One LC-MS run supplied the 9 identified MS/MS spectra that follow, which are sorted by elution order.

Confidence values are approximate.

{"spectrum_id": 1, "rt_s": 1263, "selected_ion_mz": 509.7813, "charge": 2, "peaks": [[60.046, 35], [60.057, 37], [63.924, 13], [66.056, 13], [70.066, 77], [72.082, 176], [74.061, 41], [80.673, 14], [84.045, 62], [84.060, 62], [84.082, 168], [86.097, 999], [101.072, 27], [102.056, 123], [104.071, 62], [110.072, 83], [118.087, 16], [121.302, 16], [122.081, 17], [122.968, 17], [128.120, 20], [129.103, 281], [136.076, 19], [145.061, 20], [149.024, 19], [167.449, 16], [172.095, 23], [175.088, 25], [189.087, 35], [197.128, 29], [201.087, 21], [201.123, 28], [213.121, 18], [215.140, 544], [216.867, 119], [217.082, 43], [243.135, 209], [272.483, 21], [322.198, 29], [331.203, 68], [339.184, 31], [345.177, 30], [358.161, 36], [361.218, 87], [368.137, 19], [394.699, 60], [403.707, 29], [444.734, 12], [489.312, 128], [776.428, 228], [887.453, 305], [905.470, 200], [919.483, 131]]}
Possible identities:
#1 LEDTAKRSV: confident
Matched peaks: L/I immonium 86.097; a2 215.140; y8-H2O 887.453; y7 776.428; b2 243.135; y8 905.470; V immonium 72.082; K-NH3 immonium 84.082; y4 489.312; E immonium 102.056; y3 361.218; y6 2+ 331.203; E-H2O immonium 84.045; internal DT 217.082; T immonium 74.061; b3 358.161; S immonium 60.046; internal DT-CO 189.087; y6-H2O 2+ 322.198; y1 118.087

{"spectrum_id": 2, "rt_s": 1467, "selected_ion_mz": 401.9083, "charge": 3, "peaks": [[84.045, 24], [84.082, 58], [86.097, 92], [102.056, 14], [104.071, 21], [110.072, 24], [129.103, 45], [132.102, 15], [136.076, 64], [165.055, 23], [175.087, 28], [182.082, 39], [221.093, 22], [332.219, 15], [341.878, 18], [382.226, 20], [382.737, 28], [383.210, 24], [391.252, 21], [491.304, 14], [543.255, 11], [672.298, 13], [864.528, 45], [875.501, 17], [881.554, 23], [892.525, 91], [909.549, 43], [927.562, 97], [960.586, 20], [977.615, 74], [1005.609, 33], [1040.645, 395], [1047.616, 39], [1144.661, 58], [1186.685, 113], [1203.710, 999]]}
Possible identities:
#1 RLARQRQLY: confident
Matched peaks: prec 1203.710; L/I immonium 86.097; b7-NH3 892.525; Y immonium 136.076; b7 909.549; y8 1047.616; y1 182.082; b8-NH3 1005.609; b6-NH3 2+ 382.737; Q-NH3 immonium 84.045; a7 881.554; b6 2+ 391.252

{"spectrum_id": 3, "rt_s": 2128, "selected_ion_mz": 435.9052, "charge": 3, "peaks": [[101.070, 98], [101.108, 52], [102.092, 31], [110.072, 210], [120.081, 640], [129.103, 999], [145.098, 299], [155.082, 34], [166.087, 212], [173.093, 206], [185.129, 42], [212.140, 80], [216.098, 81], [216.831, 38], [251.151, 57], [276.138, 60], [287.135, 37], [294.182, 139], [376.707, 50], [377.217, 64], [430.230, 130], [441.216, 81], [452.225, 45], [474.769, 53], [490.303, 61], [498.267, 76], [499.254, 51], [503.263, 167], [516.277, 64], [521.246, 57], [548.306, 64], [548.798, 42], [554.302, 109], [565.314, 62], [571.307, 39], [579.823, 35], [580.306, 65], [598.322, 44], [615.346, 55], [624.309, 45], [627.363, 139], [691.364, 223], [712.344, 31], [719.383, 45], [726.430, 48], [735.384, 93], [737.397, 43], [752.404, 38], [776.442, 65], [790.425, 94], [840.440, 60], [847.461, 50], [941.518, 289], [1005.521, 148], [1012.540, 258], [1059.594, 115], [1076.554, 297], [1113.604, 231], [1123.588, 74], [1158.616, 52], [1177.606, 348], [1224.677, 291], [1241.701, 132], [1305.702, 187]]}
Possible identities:
#1 KTASQVHLM[Oxidation]KF: confident
Matched peaks: F immonium 120.081; y10 1177.606; internal TA-CO 145.098; y9 1076.554; y8-CH4SO 941.518; b9 1012.540; y10-CH4SO 1113.604; y5 691.364; y1 166.087; H immonium 110.072; internal TA 173.093; prec 1305.702; y8 2+ 503.263; y8 1005.521; y2 294.182; y5-CH4SO 627.363; prec-NH3 3+ 430.230; y4 554.302; Q immonium 101.070; y6 790.425; b7-NH3 735.384; internal SQ 216.098; y3 441.216; b2-H2O 212.140; b5-H2O 498.267; b10-NH3 1123.588; y10-H2O 2+ 580.306; b5 516.277; y3-CH4SO 377.217; y4-CH4SO 490.303; internal M[Oxidation]K 276.138; internal HL 251.151; b6 615.346; a1 101.108; b5-NH3 499.254; b7 2+ 376.707; y6-CH4SO 726.430; internal SQVH 452.225; b6-NH3 598.322; b7 752.404; internal ASQ 287.135; internal TA-H2O 155.082

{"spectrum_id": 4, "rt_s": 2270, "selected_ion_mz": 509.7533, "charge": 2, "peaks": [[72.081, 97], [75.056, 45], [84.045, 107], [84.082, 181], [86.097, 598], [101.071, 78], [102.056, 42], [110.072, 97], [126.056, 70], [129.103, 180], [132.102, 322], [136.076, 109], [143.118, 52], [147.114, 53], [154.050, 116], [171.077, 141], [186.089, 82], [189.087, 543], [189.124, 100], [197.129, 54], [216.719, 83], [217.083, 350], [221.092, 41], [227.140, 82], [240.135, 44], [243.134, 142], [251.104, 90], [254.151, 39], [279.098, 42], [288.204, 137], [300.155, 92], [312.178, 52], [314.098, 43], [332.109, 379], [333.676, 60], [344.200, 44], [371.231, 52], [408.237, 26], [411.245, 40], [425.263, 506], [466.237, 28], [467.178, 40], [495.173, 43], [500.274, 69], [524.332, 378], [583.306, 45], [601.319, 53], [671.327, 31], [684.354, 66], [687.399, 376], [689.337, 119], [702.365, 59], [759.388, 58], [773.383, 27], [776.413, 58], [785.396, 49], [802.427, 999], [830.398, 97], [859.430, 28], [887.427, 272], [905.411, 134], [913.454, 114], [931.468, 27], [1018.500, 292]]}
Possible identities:
#1 SEDYVHRI: confident
Matched peaks: y6 802.427; L/I immonium 86.097; a2 189.087; y3 425.263; b3 332.109; y4 524.332; y5 687.399; b2 217.083; y1 132.102; prec 1018.500; y2 288.204; y7-H2O 913.454; Y immonium 136.076; E-H2O immonium 84.045; H immonium 110.072; V immonium 72.081; internal DY-CO 251.104; y6-NH3 785.396; y5 2+ 344.200; b4 495.173; b3-H2O 314.098; E immonium 102.056; internal DY 279.098; a4 467.178; y7 2+ 466.237; y7 931.468; y3-NH3 408.237

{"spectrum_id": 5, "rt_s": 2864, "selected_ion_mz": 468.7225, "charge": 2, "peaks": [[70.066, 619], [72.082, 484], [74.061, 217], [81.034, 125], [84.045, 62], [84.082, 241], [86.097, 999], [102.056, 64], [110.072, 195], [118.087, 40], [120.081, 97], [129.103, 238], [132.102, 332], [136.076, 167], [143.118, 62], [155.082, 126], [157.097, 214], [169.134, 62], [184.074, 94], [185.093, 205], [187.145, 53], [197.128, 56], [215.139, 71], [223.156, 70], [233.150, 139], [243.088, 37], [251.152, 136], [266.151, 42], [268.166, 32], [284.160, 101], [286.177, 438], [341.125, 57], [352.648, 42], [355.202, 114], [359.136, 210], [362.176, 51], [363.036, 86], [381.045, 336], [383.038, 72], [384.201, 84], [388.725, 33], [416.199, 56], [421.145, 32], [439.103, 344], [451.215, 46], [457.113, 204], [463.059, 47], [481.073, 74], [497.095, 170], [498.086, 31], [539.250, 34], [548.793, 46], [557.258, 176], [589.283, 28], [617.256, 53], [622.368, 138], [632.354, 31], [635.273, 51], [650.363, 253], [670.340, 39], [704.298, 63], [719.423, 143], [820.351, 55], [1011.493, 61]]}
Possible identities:
#1 SPVASDM[Oxidation]TL: confident
Matched peaks: L/I immonium 86.097; P immonium 70.066; V immonium 72.082; y1 132.102; T immonium 74.061; a2 157.097; b2 185.093; b6 557.258; y2 233.150; b4 355.202; b3 284.160; y2-H2O 215.139; b7 704.298; internal PV-CO 169.134; internal PV 197.128; y6-H2O 635.273; y3-H2O 362.176; b3-H2O 266.151; b6-H2O 539.250; internal PVA 268.166; y6-CH4SO 589.283

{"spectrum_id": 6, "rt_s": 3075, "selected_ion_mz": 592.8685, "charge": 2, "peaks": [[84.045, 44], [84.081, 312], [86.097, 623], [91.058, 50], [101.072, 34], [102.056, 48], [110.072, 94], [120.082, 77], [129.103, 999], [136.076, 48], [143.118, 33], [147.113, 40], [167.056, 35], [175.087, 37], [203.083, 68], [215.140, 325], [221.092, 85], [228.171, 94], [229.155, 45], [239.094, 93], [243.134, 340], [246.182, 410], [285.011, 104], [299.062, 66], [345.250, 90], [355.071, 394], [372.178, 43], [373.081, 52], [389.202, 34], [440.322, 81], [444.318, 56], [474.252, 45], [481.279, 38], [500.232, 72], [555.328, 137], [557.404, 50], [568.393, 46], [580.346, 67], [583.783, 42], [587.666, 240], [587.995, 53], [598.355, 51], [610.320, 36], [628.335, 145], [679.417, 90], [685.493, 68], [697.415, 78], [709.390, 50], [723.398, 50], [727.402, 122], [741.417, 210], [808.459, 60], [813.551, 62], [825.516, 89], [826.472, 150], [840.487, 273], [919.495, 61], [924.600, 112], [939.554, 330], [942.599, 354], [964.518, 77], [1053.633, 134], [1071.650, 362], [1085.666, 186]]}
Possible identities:
#1 IEEQKIVVKV: confident
Matched peaks: L/I immonium 86.097; y2 246.182; y9 1071.650; y8 942.599; b2 243.134; b8 939.554; a2 215.140; K-NH3 immonium 84.081; b7 840.487; b6 741.417; b5 628.335; y9-H2O 1053.633; y8-H2O 924.600; y2-H2O 228.171; y3 345.250; internal KIVV 440.322; b4 500.232; y6 685.493; y7 813.551; y4 444.318; b6-H2O 723.398; y5 557.404; E immonium 102.056; y2-NH3 229.155; E-H2O immonium 84.045; b3 372.178; b5-H2O 610.320; Q immonium 101.072

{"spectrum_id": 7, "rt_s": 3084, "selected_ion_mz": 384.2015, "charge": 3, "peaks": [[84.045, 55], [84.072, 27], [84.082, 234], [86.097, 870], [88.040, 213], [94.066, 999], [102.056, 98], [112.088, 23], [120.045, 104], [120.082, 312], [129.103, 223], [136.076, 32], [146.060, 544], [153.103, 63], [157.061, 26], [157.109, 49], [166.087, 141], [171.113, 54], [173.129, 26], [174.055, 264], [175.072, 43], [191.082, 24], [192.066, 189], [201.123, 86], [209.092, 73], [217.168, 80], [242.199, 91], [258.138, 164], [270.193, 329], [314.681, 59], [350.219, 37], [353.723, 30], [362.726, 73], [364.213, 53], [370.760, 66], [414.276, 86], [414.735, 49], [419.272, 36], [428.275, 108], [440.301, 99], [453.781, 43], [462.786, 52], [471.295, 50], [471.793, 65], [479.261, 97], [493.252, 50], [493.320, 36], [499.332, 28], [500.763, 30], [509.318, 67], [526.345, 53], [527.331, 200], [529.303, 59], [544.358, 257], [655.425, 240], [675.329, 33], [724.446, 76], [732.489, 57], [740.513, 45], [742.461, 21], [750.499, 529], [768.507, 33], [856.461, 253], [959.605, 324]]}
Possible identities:
#1 RRSDLVEEF: confident
Matched peaks: L/I immonium 86.097; F immonium 120.082; b7 856.461; D immonium 88.040; b4 2+ 258.138; y1 166.087; E immonium 102.056; b5 2+ 314.681; E-H2O immonium 84.045; b6 2+ 364.213; b2 2+ 157.109; R-NH3 immonium 112.088

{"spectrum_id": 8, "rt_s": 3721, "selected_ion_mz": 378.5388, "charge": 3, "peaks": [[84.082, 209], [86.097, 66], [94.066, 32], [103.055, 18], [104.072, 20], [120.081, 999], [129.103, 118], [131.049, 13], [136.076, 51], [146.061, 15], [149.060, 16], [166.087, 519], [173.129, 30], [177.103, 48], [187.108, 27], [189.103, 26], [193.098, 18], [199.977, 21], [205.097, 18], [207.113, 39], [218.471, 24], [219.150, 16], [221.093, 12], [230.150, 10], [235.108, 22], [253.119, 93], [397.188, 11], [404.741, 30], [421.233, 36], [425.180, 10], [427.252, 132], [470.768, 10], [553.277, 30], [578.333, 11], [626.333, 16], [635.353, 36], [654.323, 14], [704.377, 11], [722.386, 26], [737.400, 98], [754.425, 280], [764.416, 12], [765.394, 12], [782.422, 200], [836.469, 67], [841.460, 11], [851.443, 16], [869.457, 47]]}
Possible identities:
#1 KTKGYGFVSF: confident
Matched peaks: F immonium 120.081; y1 166.087; a7 754.425; K-NH3 immonium 84.082; b7 782.422; y2 253.119; Y immonium 136.076; internal GF-CO 177.103; b6 635.353; internal VS 187.108; y2-H2O 235.108; internal GY-CO 193.098; internal GF 205.097; b7-H2O 764.416; b7-NH3 765.394; internal GY 221.093; b5 578.333; internal GYGF 425.180; b2 230.150

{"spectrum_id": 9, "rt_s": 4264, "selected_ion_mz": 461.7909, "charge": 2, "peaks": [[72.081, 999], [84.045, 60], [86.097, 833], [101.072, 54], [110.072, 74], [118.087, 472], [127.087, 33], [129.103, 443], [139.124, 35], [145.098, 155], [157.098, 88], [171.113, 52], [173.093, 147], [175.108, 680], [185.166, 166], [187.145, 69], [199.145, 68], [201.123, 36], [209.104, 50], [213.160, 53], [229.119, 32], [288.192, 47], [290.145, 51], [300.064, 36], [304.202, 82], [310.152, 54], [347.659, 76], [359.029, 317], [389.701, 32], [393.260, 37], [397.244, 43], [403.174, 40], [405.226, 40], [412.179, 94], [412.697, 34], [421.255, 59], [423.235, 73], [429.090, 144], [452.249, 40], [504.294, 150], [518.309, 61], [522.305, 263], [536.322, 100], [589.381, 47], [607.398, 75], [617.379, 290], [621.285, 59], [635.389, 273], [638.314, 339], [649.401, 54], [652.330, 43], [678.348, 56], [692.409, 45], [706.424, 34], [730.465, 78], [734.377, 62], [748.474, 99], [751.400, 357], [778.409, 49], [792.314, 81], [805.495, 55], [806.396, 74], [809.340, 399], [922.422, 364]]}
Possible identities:
#1 VLAHTILGV: confident
Matched peaks: V immonium 72.081; L/I immonium 86.097; y2 175.108; y1 118.087; b6-H2O 617.379; b6 635.389; b5 522.305; a2 185.166; b5-H2O 504.294; b7 748.474; y2-H2O 157.098; b7-H2O 730.465; a6 607.398; H immonium 110.072; internal LAHT 423.235; b4 421.255; b8 805.495; internal AHT 310.152; b2 213.160; internal LG 171.113; internal AH 209.104; y3 288.192; y7-H2O 692.409; a4 393.260

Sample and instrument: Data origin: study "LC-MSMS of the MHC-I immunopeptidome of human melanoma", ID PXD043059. The biological source of the sample is Homo sapiens. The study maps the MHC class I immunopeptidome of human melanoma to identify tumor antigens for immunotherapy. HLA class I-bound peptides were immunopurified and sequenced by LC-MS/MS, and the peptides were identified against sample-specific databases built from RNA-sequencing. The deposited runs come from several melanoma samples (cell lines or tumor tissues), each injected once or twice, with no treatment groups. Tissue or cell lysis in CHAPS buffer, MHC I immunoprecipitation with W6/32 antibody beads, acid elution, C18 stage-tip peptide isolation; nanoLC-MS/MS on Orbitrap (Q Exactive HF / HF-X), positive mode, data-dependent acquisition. Conditions of this sample: extract: MHC class I immunoprecipitated peptides. Prep note: protease digestion skipped.